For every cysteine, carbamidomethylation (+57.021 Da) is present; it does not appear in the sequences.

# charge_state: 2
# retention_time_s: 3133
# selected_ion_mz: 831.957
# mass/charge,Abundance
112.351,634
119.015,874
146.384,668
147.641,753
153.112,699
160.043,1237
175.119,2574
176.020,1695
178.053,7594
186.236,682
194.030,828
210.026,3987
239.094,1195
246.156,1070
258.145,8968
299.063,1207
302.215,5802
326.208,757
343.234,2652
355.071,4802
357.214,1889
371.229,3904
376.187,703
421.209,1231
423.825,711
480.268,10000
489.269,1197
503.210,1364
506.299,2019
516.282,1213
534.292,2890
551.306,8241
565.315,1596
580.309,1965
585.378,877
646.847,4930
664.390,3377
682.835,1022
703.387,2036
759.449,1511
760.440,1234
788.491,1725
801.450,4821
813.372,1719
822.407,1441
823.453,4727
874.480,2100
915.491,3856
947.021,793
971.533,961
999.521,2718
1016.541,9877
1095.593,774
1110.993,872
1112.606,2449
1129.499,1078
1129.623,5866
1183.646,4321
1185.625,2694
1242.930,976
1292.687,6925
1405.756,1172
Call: SGLIYLTNHIAPHAR (high)
Modifications: none
Formula: C75H119N23O20
Explained intensity: 60%
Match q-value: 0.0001
Neutral mass: 1661.899 Da
Residues the ladder does not order: S1-L3, P12-H13
Labelled peaks:
175.119,y1
246.156,y2
480.268,y4
551.306,y5
664.390,y6
801.450,y7
915.491,y8
1016.541,y9
1129.623,y10
565.315,y10++
1292.687,y11
646.847,y11++
703.387,y12++
258.145,b3
371.229,b4
534.292,b5
999.521,b9
1112.606,b10
1183.646,b11
516.282,b5-H2O
1095.593,b10-NH3
343.234,a4
506.299,a5
971.533,a9

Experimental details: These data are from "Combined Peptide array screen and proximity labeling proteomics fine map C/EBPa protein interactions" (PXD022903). The sample was sourced from Homo sapiens. Proteins were digested with trypsin. Fragmentation = HCD.